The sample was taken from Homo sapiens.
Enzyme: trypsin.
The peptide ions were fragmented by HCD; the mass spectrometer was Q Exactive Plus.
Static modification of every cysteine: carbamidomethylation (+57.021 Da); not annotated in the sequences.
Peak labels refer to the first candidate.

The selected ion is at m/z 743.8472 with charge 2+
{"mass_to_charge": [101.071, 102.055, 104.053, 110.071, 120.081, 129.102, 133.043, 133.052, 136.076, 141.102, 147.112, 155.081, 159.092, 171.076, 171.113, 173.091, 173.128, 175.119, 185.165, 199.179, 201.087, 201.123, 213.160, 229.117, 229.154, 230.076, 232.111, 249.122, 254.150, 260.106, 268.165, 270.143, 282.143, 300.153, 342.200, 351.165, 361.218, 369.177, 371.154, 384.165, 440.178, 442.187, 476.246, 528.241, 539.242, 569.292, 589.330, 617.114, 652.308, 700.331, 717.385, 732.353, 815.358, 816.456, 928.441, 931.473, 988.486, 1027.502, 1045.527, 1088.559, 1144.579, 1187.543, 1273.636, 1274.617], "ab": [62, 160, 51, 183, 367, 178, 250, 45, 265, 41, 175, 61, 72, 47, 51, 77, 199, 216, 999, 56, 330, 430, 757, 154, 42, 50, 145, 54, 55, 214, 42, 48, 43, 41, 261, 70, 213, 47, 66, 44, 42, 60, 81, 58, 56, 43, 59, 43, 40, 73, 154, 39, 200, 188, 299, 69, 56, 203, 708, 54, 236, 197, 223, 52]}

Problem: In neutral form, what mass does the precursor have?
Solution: A neutral mass of 1485.680 Da follows from (m/z − 1.00728) × 2.

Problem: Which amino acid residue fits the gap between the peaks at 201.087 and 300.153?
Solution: The gap is 99.066, which matches valine (V), residue mass 99.068.

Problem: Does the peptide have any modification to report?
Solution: No modification to report.

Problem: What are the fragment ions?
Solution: 120.081 Imm-F, 201.087 b2, 928.441 y8, 133.043 Imm-C(cam), 1027.502 y9, 815.358 y7, 1187.543 y10, 129.102 y1-H2O, 147.112 y1, 102.055 a1, 173.091 a2, 700.331 y6, 104.053 Imm-M, 569.292 y5, 282.143 b3-H2O, 300.153 b3

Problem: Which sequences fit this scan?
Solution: EAVCVIDMSSFTK
Match probability: 99%

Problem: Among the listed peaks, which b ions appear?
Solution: b2 and b3.